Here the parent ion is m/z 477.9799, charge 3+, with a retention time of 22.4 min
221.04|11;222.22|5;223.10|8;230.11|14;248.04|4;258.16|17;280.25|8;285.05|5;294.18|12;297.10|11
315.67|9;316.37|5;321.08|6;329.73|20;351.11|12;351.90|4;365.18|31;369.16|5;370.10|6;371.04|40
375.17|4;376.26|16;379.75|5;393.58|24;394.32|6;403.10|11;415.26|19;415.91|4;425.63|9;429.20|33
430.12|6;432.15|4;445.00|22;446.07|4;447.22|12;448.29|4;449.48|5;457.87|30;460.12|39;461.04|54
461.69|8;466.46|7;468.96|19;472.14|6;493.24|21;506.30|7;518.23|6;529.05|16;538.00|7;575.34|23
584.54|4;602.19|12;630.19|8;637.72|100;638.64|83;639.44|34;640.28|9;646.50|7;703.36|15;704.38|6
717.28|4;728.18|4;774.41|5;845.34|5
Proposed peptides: {"(+229.16)-K(+229.16)AAGAGAAK(+229.16)": "99%"}
Modified residues: a TMT 6/10/11-plex tag on the N-terminus, a TMT 6/10/11-plex tag on K1 and a TMT 6/10/11-plex tag on K9
Molecular formula: C55[13C]12H117N14[15N]3O16
Monoisotopic mass: 1430.9178 Da
Explained intensity: 30%
Bonds covered: 8 of 8
From protein: Histone H1.5 (H1-5, P16401)
Position in protein: 27-35
Stretches of unproven order: none
Interpreted peaks: 294.18 b1++ | 329.73 b2++ | 365.18 b3++ | 376.26 y1 | 393.58 b4++ | 429.20 b5++ or y2-H2O | 447.22 y2 | 448.29 y2 13C | 457.87 b6++ | 493.24 b7++ | 518.23 y3 | 529.05 b8++ | 575.34 y4 | 646.50 y5 | 703.36 y6 | 704.38 y6 13C | 774.41 y7 | 845.34 y8

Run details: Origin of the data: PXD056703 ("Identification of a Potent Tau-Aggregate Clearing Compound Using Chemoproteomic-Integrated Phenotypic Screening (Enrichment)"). The sample is from Homo sapiens. Sample conditions: strain: SH-SY5Y; material: cell lysate; extract: streptavidin enrichment of probe-labelled proteins. The peptides result from digestion with trypsin. The peptide ions were fragmented by CID; the mass spectrometer was Orbitrap Fusion Lumos. Expect fragment mass errors of up to 0.5 m/z.